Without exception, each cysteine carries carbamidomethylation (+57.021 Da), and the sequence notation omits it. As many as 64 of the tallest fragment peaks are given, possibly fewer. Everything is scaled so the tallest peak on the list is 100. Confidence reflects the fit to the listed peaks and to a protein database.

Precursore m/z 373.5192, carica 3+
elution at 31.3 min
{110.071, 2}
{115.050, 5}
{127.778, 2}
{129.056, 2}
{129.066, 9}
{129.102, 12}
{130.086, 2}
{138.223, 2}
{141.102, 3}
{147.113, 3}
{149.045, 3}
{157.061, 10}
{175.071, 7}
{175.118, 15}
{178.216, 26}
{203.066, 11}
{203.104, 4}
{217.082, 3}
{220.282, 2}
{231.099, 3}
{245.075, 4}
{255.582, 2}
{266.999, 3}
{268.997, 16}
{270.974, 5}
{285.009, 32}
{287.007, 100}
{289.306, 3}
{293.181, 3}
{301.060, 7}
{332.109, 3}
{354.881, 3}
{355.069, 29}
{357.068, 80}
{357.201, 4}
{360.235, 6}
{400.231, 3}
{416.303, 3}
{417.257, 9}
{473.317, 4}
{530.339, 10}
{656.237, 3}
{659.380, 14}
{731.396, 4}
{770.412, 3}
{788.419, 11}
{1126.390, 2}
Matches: {"GASDEEIK[GG]R": "90%"}
Mods: a diglycine remnant of ubiquitin on K8; Chemical formula: C44H75N15O19; Mass error: -0.5 ppm; Intensity explained: 15%; Bonds covered: 6 of 8; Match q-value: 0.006; From protein: DnaJ homolog subfamily B member 1 (DNAJB1, P25685); Protein positions: 14-22; Organism: Homo sapiens
Assignments: y1 at 175.118, y2 at 417.257, y3 at 530.339, y4 at 659.380, y5 at 788.419, b2 at 129.066, y2-NH3 at 400.231, y5-H2O at 770.412

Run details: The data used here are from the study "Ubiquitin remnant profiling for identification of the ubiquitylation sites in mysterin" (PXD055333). The biological source of the sample is Homo sapiens. Sample conditions: strain: HEK293T; material: cells; genotype: mysterin RING finger and RZ finger mutant (H4014N/H4509A) overexpression; extract: K-ε-GG ubiquitin remnant peptide enrichment. Digestion enzyme: trypsin. The mass spectrometer used was Orbitrap Fusion Lumos, with HCD as the fragmentation method.